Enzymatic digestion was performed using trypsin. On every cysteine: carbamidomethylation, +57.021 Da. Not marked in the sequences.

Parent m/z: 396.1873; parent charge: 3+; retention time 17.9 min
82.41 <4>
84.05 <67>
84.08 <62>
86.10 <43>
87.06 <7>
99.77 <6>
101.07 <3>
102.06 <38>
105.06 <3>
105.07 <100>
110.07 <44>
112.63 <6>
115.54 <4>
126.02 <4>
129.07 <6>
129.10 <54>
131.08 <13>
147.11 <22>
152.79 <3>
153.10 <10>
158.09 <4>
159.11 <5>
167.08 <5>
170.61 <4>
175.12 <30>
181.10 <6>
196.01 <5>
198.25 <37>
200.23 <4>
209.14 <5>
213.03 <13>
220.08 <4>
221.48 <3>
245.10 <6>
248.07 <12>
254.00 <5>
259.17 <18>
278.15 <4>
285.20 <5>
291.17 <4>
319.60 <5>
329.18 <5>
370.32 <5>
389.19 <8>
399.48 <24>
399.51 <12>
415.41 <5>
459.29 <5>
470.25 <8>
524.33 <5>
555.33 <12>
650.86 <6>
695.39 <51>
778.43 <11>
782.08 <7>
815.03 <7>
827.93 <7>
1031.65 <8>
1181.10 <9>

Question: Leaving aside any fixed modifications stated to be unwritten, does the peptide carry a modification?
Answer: Yes, this peptide carries oxidation on M4.

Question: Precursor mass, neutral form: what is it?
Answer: Multiplying (m/z − 1.00728) by 3 gives a neutral mass of 1185.540 Da.

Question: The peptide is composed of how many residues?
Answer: It has 10 residues.

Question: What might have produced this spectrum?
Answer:
- SCPM[Oxidation]NGHIVR, 99%

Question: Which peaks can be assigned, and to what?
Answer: 86.10 [imm L/I]; 87.06 [imm N]; 110.07 [imm H]; 158.09 [y1-NH3+]; 175.12 [y1+]; 220.08 [a2+]; 248.07 [b2+]; 470.25 [y8++]; 524.33 [y4+]; 695.39 [y6+]; 778.43 [y7-CH4SO+]

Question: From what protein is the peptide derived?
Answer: 200-kDa GPI-anchored surface glycoprotein (A0A3Q0KCT5), residues 379 to 388 (shared; other genes: 1).

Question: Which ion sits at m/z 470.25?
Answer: It is y8++ at m/z 470.25: the last 8 residues (PMNGHIVR), charge 2+.

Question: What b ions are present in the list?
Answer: b2.

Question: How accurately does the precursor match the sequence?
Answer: Error in ppm: +1.5 (calculated m/z 396.1867).